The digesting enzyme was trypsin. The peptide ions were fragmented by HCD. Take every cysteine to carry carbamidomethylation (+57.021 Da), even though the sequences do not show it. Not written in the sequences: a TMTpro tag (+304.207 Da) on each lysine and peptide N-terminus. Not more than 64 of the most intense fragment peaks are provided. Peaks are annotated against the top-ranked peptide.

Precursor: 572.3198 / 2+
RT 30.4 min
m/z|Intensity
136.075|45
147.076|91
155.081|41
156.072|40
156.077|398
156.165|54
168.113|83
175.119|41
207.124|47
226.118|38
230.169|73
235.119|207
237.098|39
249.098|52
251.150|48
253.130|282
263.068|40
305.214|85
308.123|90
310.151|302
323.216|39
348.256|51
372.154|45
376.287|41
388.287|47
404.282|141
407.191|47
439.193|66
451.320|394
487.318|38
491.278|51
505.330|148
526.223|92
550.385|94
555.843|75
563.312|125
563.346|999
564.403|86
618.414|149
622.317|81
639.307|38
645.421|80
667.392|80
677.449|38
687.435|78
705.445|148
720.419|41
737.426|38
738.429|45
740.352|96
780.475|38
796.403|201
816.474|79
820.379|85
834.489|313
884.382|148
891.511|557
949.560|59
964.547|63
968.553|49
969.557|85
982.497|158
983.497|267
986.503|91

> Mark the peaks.
m/z 156.08: y1
m/z 253.13: y2
m/z 310.15: y3
m/z 439.19: y4
m/z 526.22: y5
m/z 639.31: y6
m/z 740.35: y7
m/z 404.28: b1
m/z 505.33: b2
m/z 618.41: b3
m/z 705.45: b4
m/z 834.49: b5
m/z 891.51: b6
m/z 235.12: y2-H2O
m/z 487.32: b2-H2O
m/z 687.44: b4-H2O
m/z 816.47: b5-H2O
m/z 376.29: a1
m/z 677.45: a4
m/z 563.31: parent-H2O²⁺
m/z 305.21: cleaved tag

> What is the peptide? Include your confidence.
VTLSEGPH
Reliability: 0.99
Could also be: none

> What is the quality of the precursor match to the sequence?
theoretical_mz=572.3201; error=-0.5 ppm.

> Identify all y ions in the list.
y1, y2, y3, y4, y5, y6 and y7.